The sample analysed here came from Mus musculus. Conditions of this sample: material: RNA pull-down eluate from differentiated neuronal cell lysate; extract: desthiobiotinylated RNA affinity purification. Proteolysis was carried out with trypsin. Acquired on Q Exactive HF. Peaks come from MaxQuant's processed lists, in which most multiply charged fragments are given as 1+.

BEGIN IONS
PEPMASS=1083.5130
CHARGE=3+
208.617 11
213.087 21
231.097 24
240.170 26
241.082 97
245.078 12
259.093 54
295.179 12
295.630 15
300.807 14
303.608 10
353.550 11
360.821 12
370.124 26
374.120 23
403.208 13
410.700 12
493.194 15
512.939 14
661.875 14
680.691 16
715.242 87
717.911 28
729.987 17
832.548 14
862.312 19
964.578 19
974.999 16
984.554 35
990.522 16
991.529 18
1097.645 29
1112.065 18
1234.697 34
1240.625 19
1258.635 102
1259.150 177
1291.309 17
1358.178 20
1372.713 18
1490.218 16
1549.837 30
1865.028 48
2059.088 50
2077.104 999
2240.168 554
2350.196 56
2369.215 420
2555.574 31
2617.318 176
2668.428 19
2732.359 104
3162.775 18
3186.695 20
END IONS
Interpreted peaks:
internal PD 213.087
a2 231.097
b2-H2O 241.082
internal ED 245.078
b2 259.093
b3-H2O 370.124
internal EED 374.120
internal EDTF 493.194
b6-H2O 715.242
y12 2+ 717.911
b7-H2O 862.312
y8 984.554
y17 2+ 990.522
y9 1097.645
y19-NH3 2+ 1112.065
y10 1234.697
y21 2+ 1258.635
y23-NH3 2+ 1358.178
y13 1549.837
y16 1865.028
y18-H2O 2059.088
y18 2077.104
y19 2240.168
y20 2369.215
y22 2617.318
y23 2732.359
Top candidate: EEEEDTFEYPDTTIDLSHLQSQRPLQK
ID confidence: 0.99
Close rivals: none
Modifications: none
Intensity explained: 82%
Cleavages seen: 14 of 26
Protein match: Ribosome quality control complex subunit NEMF (Nemf, Q8CCP0)
Protein positions: 758-784
Organism: Mus musculus
Precursor neutral mass: 3247.517 Da